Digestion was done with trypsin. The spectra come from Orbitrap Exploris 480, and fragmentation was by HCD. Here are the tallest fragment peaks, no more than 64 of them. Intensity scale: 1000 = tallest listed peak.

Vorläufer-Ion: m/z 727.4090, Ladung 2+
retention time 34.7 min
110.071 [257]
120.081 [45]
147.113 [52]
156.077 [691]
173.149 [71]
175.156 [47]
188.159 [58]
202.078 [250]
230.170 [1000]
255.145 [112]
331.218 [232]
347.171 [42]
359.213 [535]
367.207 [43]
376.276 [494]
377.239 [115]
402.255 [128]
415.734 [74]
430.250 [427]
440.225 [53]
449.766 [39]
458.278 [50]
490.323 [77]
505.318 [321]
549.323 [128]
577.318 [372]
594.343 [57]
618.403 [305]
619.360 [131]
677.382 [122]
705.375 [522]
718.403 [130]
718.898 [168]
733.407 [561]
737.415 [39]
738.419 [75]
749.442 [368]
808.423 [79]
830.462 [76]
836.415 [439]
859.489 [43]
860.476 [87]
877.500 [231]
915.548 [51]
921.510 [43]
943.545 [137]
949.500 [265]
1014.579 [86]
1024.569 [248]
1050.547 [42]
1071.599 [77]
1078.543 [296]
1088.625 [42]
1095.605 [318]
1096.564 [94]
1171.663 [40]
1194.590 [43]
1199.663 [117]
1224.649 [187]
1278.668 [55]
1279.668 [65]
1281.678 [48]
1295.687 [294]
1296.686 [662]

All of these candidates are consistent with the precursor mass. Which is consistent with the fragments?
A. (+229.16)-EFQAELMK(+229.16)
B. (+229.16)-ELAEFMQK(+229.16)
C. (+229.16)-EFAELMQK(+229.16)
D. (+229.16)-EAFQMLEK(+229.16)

The answer is D, (+229.16)-EAFQMLEK(+229.16).

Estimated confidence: high, 99%
Peaks accounted for: 120.081 -> imm F | 230.170 -> tag ion | 331.218 -> a_1 | 347.171 -> AFQ internal | 359.213 -> b_1 | 376.276 -> y_1 | 402.255 -> a_2 | 430.250 -> b_2 | 505.318 -> y_2 | 549.323 -> a_3 | 577.318 -> b_3 | 618.403 -> y_3 | 677.382 -> a_4 | 705.375 -> b_4 | 718.403 -> precursor-18^2+ | 718.898 -> precursor-17^2+ | 749.442 -> y_4 | 808.423 -> a_5 | 836.415 -> b_5 | 859.489 -> y_5-18 | 860.476 -> y_5-17 | 877.500 -> y_5 | 921.510 -> a_6 | 949.500 -> b_6 | 1024.569 -> y_6 | 1050.547 -> a_7 | 1078.543 -> b_7 | 1095.605 -> y_7